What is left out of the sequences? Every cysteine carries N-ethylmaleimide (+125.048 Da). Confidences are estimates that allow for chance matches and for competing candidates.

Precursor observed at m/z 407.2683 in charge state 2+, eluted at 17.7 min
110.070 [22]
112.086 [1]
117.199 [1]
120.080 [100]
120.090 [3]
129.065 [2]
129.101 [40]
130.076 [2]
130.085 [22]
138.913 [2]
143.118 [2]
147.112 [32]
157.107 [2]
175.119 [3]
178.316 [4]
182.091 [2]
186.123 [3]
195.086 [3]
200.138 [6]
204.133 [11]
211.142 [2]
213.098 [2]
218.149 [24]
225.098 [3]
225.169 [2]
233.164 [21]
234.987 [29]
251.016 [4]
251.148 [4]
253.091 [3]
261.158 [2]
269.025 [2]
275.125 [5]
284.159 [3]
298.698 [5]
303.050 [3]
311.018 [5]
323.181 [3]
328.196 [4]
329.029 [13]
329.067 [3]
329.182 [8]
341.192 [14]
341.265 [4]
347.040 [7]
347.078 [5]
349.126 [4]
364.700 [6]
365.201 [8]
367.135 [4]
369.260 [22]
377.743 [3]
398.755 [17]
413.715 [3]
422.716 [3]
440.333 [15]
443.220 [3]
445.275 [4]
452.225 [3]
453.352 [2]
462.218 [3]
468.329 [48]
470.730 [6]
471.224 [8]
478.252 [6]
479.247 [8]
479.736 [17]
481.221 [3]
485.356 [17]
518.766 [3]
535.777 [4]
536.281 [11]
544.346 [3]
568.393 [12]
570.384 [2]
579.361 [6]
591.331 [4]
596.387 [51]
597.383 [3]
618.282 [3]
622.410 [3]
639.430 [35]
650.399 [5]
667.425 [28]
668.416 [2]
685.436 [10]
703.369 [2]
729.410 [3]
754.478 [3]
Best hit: RLVVQAK
P(correct): 90%
Molecular formula: C36H68N12O9 | Error: -1.4 ppm | Share of listed intensity explained: 46% | Bonds covered: 5 of 6 | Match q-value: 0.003
Peak labels:
- imm R-NH3, 112.086
- y1-H2O+, 129.101
- y1-NH3+, 130.085
- y1+, 147.112
- y2-H2O+, 200.138
- y2+, 218.149
- b5++, 298.698
- y3-H2O+, 328.196
- y3-NH3+, 329.182
- a3+, 341.265
- b3+, 369.260
- parent-NH3++, 398.755
- a4+, 440.333
- y4+, 445.275
- b4+, 468.329
- y5+, 544.346
- a5+, 568.393
- b5-NH3+, 579.361
- b5+, 596.387
- a6+, 639.430
- b6-NH3+, 650.399
- b6+, 667.425

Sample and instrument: Organisms in this study: Yarrowia lipolytica and Rhodotorula toruloides. Recorded for this sample: strain: IFO0880; material: cells; method: label-free data-dependent acquisition, Orbitrap Fusion Lumos. Peptides were produced with trypsin as the protease. Fragmentation = HCD.